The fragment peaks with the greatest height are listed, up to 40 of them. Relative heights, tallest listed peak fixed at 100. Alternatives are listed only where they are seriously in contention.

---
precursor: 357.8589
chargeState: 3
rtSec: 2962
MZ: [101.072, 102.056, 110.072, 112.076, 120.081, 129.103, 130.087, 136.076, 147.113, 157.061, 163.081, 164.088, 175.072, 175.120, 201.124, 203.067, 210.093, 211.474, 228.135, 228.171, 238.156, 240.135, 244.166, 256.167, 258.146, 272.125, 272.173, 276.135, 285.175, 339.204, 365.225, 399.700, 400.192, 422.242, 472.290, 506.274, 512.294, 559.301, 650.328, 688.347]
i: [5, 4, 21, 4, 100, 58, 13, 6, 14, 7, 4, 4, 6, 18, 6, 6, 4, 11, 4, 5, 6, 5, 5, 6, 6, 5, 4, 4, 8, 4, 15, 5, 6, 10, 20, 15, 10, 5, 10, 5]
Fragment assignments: y1+ +K at 147.113, y3+ +FQ at 422.242, y4+ +H at 559.301, y5+ +E at 688.347, b2+ +(+27.99)-KV at 256.167, b5+ +QEH at 650.328, y1-NH3+ at 130.087, y2-NH3+ at 258.146, y6-H2O++ at 399.700, y6-NH3++ at 400.192, b2-H2O+ at 238.156, a1+ at 129.103, a2+ at 228.171, VQ internal at 228.135, FQ internal at 276.135, immonium Q at 101.072, immonium E at 102.056, immonium H at 110.072, immonium F at 120.081
Suggested sequence: (+27.99)-KVQEHFQK
Estimated confidence: tentative
Lower-ranked matches: K(+27.99)VQEHFQK, speculative
Precursor neutral mass: 1070.555 Da

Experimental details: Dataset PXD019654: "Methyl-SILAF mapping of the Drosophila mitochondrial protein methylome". The sample analysed here came from Drosophila melanogaster. Cleavage enzyme: trypsin. Fragmentation mode: HCD.